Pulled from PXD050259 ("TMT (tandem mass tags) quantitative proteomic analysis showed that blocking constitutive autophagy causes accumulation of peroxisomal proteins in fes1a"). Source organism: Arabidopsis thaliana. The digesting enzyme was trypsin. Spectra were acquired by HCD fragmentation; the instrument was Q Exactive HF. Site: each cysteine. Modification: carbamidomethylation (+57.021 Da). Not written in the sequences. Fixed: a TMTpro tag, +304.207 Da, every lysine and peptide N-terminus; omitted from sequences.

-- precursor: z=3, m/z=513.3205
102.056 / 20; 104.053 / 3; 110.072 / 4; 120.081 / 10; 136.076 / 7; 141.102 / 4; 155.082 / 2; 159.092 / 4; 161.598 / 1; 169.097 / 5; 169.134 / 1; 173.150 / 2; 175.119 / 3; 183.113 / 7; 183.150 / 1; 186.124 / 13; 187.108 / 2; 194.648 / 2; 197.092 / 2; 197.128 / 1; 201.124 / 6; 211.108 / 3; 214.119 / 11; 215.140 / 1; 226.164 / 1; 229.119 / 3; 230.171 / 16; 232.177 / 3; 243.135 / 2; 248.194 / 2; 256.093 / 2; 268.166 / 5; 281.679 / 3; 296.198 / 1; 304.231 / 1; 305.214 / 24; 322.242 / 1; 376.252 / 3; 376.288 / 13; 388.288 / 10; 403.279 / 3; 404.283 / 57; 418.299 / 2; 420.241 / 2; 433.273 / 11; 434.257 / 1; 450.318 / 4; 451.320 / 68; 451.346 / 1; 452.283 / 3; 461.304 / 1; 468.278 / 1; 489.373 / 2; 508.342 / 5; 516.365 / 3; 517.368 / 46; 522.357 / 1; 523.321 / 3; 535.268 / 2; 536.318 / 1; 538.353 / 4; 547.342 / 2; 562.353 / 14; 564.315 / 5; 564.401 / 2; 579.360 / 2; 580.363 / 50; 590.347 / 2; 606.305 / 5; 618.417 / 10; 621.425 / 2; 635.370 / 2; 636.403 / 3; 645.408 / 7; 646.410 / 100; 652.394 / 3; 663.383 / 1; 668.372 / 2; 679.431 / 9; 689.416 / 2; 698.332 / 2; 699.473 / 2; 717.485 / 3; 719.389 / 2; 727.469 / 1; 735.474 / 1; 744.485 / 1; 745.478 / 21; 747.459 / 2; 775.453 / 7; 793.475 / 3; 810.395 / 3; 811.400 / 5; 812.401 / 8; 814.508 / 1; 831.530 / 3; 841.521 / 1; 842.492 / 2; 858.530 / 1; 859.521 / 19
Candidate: VLEVNVEK (very strong, 99%)
Elemental formula: C57[13C]14H122N12[15N]4O20 | Theoretical neutral mass: 1536.9372 Da | Intensity explained: 69% | Measured neutral mass: 1536.940 Da
Peak annotations:
mz,ion
102.056,imm(E)
186.124,internal VN-CO
201.124,internal EV-CO
211.108,internal EV-H2O
214.119,internal VN
215.140,internal LE-CO
226.164,y1++
229.119,internal EV
243.135,internal LE
281.679,y2-H2O++
305.214,intact tag
376.288,a1
404.283,b1
451.320,y1
489.373,a2
517.368,b2
562.353,y2-H2O
580.363,y2
618.417,a3
646.410,b3
679.431,y3
717.485,a4
727.469,b4-H2O
745.478,b4
793.475,y4
831.530,a5
842.492,b5-NH3
859.521,b5